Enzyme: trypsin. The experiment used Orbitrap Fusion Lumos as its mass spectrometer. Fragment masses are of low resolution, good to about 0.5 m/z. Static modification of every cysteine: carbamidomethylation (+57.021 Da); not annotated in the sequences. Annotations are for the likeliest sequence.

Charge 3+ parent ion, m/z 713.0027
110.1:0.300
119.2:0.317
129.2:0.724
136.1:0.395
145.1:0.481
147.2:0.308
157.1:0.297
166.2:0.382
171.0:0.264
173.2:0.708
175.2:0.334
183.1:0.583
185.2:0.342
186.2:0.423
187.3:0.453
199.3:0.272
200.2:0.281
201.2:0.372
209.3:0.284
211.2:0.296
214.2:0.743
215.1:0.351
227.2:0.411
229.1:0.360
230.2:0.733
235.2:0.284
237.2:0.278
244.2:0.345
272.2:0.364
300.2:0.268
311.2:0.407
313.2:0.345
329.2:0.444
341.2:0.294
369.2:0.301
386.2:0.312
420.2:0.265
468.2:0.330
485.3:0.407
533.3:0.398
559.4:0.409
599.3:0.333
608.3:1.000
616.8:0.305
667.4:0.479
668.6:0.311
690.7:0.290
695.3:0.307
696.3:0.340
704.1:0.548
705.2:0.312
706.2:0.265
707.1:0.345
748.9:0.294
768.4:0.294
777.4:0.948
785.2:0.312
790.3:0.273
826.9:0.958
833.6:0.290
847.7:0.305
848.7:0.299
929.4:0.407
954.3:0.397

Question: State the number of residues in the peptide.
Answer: 20 residues long.

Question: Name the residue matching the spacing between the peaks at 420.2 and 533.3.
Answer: The distance between the peaks is 113.1, which fits the residue mass of leucine or isoleucine (L/I), 113.1.

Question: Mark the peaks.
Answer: 175.2 = y1 +R, 420.2 = y3 +NM, 533.3 = y4 +L, 929.4 = y8, 559.4 = y10++ +ST, 616.8 = y11++ +D, 667.4 = y12++ +T, 748.9 = y13++ +Y, 777.4 = y14++ +G, 826.9 = y15++ +V, 173.2 = b2 +TA, 272.2 = b3 +V, 386.2 = b4 +N, 485.3 = b5 +V, 157.1 = y1-H2O, 145.1 = a2, 244.2 = a3, 768.4 = y6-NH3 or y14-H2O++, 707.1 = precursor-H2O+++, 110.1 = Imm-H, 136.1 = Imm-Y

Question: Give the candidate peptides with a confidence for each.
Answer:
1) TAVNVVGYTDSTGSHDLNMR - near certain

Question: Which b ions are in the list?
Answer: b2, b3, b4 and b5.

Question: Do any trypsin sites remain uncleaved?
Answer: Missed sites: 0.

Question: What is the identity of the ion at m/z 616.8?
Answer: The peak at m/z 616.8 is y11++: the last 11 residues (DSTGSHDLNMR), charge 2+.